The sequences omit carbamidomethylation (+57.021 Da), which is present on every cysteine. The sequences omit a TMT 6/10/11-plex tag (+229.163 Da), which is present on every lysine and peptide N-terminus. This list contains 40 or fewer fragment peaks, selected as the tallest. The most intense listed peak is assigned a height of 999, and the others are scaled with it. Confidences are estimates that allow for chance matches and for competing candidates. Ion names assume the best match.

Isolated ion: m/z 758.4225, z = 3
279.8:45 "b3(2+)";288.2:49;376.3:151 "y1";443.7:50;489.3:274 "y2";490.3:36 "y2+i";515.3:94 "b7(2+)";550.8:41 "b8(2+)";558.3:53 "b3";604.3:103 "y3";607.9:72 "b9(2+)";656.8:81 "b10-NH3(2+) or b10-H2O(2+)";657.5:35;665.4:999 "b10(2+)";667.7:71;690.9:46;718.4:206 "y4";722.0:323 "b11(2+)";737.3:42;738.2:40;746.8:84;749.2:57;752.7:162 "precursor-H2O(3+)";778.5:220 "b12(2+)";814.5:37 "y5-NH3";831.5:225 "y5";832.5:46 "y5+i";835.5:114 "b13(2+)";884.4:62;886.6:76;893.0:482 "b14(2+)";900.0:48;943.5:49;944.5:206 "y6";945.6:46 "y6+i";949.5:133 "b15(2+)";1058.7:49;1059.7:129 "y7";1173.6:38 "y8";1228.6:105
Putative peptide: GRDTLQEANDILNN[Deamidated]LK
Probability correct: 0.98
Alternative assignments: none in contention
Calculated mass: 2272.2429 Da
Intensity explained: 83%
Bond coverage: 10 of 15
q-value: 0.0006
Source protein: Laminin subunit gamma-1 (LAMC1, P11047)
Residues: 1356-1371
Species: Homo sapiens
Measured neutral mass: 2272.246 Da
Order taken from the database: G1-D3, T4-E7

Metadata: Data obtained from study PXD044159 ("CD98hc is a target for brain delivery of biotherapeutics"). organism=Homo sapiens. The study engineers an Fc-based transport vehicle binding CD98hc (SLC3A2) to carry antibodies across the blood-brain barrier, and characterises its kinetics and biodistribution in knock-in mice and cynomolgus monkeys. These runs are TMT-multiplexed proteomics of isolated brain vessels (capillaries), likely used to profile membrane transporter targets such as CD98hc at the blood-brain barrier. The runs are two TMT sets, each split into 8 high-pH fractions. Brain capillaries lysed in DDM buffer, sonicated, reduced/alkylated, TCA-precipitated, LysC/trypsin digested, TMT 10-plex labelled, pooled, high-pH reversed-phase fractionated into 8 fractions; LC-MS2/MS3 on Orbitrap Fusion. The protein sample was treated with trypsin for digestion. Note that the data were acquired on Orbitrap Fusion with CID fragmentation. Low-resolution MS/MS; allow 0.5 m/z on fragment masses.